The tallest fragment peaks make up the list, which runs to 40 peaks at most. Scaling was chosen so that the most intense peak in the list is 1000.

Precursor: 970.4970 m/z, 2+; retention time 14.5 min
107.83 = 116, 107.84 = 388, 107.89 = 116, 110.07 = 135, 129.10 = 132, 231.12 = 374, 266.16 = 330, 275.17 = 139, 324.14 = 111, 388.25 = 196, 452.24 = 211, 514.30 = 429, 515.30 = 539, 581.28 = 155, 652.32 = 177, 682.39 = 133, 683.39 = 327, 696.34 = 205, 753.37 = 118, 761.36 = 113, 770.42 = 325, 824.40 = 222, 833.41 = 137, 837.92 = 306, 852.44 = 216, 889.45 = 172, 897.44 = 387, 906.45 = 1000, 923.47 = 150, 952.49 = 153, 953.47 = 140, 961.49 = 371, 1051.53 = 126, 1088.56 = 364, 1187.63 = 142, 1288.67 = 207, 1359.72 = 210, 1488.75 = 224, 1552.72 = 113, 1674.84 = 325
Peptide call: KHWEATVAQKEEDLQK
Confidence in the match: 0.99
Alternatives: none in contention
Elemental formula: C85H134N24O28
Theoretical neutral mass: 1938.9799 Da
Cleavages seen: 13 of 15
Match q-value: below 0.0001
From protein: Capsular exopolysaccharide family (Amuc_1413, B2UKW3)
Residues: 347-362
Observed mass: 1938.979 Da
Peak labels: y2 +QK at 275.17, y3 +L at 388.25, y6 +EED at 761.36, y7 +K at 889.45, y9 +AQ at 1088.56, y10 +V at 1187.63, y11 +T at 1288.67, y12 +A at 1359.72, y13 +E at 1488.75, y14 +W at 1674.84, y14(2+) at 837.92, y15(2+) +H at 906.45, b2 +KH at 266.16, b3 +W at 452.24, b4 +E at 581.28, b5 +A at 652.32, b6 +T at 753.37, b7 +V at 852.44, b8 +A at 923.47, b9 +Q at 1051.53, b14(2+) at 833.41, b15(2+) +Q at 897.44, y1-18 at 129.10, b14-18(2+) at 824.40, parent-18(2+) at 961.49, int HW at 324.14, imm(H) at 110.07

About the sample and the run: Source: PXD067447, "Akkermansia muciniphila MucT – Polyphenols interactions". Sample source (organism): Akkermansia muciniphila ATCC BAA-835. Sample conditions: strain: MucT (ATCC BAA-835); material: cells; medium: basal medium; treatment: vehicle control; time: 21 h. Digestion was done with trypsin. How were the spectra acquired? On Orbitrap Exploris 480, using HCD.